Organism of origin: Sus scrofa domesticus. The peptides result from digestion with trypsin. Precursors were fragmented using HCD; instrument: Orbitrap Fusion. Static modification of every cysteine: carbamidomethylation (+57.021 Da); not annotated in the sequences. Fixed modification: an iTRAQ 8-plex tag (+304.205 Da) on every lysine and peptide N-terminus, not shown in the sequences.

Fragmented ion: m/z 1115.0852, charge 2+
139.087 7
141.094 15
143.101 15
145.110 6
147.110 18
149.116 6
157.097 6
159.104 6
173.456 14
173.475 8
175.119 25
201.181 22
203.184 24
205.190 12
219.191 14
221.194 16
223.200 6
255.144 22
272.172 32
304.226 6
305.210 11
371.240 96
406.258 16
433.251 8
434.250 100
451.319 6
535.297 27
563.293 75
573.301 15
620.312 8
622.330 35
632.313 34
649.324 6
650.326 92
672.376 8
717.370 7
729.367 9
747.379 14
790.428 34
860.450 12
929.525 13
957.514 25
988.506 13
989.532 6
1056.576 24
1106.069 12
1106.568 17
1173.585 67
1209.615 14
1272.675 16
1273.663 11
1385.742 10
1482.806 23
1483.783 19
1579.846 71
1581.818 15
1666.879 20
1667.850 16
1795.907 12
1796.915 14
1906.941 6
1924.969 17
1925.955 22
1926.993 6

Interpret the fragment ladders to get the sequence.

A precursor at m/z 1115.0852 with charge 2+ means a neutral mass of 2228.156 Da.

Here is the y series, read from the C-terminus and starting from water plus a proton (19.018):
y1 175.119: +156.101 = R
y2 272.172: +97.053 = P
y3 371.240: +99.068 = V
y5 573.301: +202.061 = a gap consistent with A + M, or D + S
y6 672.376: +99.075 = V
y8 860.450: +188.074 = a gap consistent with G + M, or S + T
y9 988.506: +128.056 = Q
y11 1173.585: +185.079 = a gap consistent with A + N, or G + Q
y13 1385.742: +212.157 = a gap consistent with L/I + V
y14 1482.806: +97.064 = P
y15 1579.846: +97.040 = P
y16 1666.879: +87.033 = S
y17 1795.907: +129.028 = E
Intact peptide (MH+) less the final y ion: 433.26 = E with the terminal +304.21

b series, N-terminal residue first, counted from a proton (1.007):
b1 434.250: +433.243 = E with the terminal +304.21
b2 563.293: +129.043 = E
b3 650.326: +87.033 = S
b4 747.379: +97.053 = P
b6 957.514: +210.135 = a gap consistent with L/I + P
b7 1056.576: +99.062 = V

Given the precursor mass, the b ion at 957.514 and the y ion at 1385.742 break bonds that are 113.09 apart: L/I

Result: EESPPLV[185.079 Da]Q[188.074 Da]V[202.061 Da]VPR, incomplete where a mass is shown. Leu and Ile weigh the same, so both are written L.

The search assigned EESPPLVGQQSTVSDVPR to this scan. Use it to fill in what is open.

GQ accounts for the 185.079 gap (calc. 185.080).
ST accounts for the 188.074 gap (calc. 188.080).
SD accounts for the 202.061 gap (calc. 202.059).
The peptide's calculated mass is 2228.159 Da.

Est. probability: 0.99
Fragment assignments: y1 175.119, y2 272.172, y3 371.240, y5 573.301, y6 672.376, y8 860.450, y9 988.506, y11 1173.585, y13 1385.742, y14 1482.806, y15 1579.846, y15++ 790.428, y16 1666.879, y17 1795.907, b1 434.250, b2 563.293, b3 650.326, b4 747.379, b6 957.514, b7 1056.576, y2-NH3 255.144, b3-H2O 632.313, b4-H2O 729.367, a1 406.258, a2 535.297, a3 622.330, a6 929.525, p-H2O++ 1106.069, p-NH3++ 1106.568, internal-VG 157.097, y17 13C 1796.915